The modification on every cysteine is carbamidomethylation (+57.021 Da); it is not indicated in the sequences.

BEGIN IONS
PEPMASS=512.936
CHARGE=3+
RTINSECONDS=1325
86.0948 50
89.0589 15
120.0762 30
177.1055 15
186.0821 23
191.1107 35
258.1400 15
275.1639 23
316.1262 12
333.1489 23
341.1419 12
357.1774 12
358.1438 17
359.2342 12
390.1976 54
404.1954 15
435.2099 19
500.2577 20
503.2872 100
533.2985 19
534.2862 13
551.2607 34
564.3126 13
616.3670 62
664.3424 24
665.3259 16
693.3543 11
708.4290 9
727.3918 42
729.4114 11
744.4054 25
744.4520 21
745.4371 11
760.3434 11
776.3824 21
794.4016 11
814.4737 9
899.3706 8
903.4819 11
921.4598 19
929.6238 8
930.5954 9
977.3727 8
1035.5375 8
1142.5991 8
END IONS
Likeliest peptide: AFNAFLEQLLDQK
Certainty: 99%
PTMs: none; Formula: C71H109N17O21; Theoretical neutral mass: 1535.7984 Da; Share of listed intensity explained: 47%; Protein match: Alanine racemase (alr, O25595); Protein positions: 183-195; Species: Helicobacter pylori; Observed mass: 1535.786 Da; Residues the ladder does not order: A1-A4, E7-Q8, D11-K13
Fragment matches:
390.1976,y3+
503.2872,y4+
616.3670,y5+
404.1954,b4+
551.2607,b5+
664.3424,b6+
921.4598,b8+
258.1400,y2-NH3+
727.3918,y6-NH3+
316.1262,b3-NH3+
357.1774,internal LDQ
86.0948,L/I immonium

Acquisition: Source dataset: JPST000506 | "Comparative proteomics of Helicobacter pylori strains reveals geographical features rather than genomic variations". Recorded for this sample: organism: Helicobacter pylori. Digest: trypsin.